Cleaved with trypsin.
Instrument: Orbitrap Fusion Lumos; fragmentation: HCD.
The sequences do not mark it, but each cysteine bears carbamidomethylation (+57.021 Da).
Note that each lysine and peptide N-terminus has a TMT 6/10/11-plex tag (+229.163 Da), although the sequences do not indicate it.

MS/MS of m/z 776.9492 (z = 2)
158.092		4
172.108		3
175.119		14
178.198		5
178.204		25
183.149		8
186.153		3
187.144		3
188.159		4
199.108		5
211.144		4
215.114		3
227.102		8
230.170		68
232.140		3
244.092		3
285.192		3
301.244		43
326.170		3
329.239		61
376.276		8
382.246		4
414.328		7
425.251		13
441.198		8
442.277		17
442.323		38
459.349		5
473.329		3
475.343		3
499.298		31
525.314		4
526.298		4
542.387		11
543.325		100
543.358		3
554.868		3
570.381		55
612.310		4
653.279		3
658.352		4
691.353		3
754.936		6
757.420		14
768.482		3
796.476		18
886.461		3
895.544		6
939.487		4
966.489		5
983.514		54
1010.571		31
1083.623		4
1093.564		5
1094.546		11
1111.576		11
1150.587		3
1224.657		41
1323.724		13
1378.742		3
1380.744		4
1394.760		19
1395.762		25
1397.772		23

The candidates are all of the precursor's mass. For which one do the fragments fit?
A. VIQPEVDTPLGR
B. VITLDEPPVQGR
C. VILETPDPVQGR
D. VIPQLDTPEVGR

The answer is A.

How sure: 0.99
Fragment annotation: 158.092 y1-NH3 | 175.119 y1 | 183.149 PL-CO internal | 199.108 TP internal | 211.144 PL internal | 215.114 y2-NH3 | 227.102 PE internal | 230.170 cleaved tag | 232.140 y2 | 301.244 a1 | 326.170 PEV internal | 329.239 b1 | 414.328 a2 | 425.251 y4-NH3 | 441.198 PEVD internal | 442.277 y4 | 442.323 b2 | 525.314 y5-H2O | 526.298 y5-NH3 | 542.387 a3 | 543.325 y5 | 570.381 b3 | 658.352 y6 | 757.420 y7 | 768.482 a5 | 796.476 b5 | 886.461 y8 | 895.544 b6 | 966.489 y9-NH3 | 983.514 y9 | 1010.571 b7 | 1093.564 y10-H2O | 1094.546 y10-NH3 | 1111.576 y10 | 1224.657 y11